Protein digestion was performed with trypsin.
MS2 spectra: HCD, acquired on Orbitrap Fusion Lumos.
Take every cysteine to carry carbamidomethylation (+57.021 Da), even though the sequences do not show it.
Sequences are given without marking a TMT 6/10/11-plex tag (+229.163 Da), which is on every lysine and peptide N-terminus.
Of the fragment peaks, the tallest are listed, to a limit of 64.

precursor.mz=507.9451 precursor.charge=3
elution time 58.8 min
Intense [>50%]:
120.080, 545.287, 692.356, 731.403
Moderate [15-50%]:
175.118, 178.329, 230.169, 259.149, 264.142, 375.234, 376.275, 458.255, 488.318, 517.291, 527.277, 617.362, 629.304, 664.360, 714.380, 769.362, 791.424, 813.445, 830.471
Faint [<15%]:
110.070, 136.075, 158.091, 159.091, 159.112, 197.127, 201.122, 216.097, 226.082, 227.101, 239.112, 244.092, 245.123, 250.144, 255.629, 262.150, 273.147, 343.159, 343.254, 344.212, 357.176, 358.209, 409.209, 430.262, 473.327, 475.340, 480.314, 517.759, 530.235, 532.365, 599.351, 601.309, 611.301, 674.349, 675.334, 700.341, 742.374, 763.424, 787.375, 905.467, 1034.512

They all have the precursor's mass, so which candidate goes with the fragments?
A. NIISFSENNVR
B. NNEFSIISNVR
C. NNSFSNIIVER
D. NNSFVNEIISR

Option D, NNSFVNEIISR. Matched b and y ions stand at 2 for A, 3 for B, 6 for C and 14 for D.

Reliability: 99%
Explained peaks:
m/z 545.287: b3+
m/z 692.356: b4+
m/z 731.403: y6+
m/z 120.080: immonium F
m/z 375.234: y3+
m/z 488.318: y4+
m/z 458.255: b2+
m/z 527.277: b3-H2O+
m/z 664.360: a4+
m/z 830.471: y7+
m/z 230.169: tag ion
m/z 617.362: y5+
m/z 175.118: y1+
m/z 517.291: a3+
m/z 791.424: b5+
m/z 714.380: y6-NH3+
m/z 813.445: y7-NH3+
m/z 262.150: y2+
m/z 344.212: b1+
m/z 244.092: internal-NE
m/z 245.123: y2-NH3+
m/z 357.176: internal-NEI
m/z 674.349: b4-H2O+
m/z 1034.512: b7+
m/z 905.467: b6+
m/z 226.082: internal-NE-H2O
m/z 599.351: y5-H2O+
m/z 675.334: b4-NH3+
m/z 216.097: internal-NE-CO
m/z 763.424: a5+
m/z 358.209: y3-NH3+
m/z 430.262: a2+
m/z 343.159: internal-VNE
m/z 158.091: y1-NH3+
m/z 201.122: internal-IS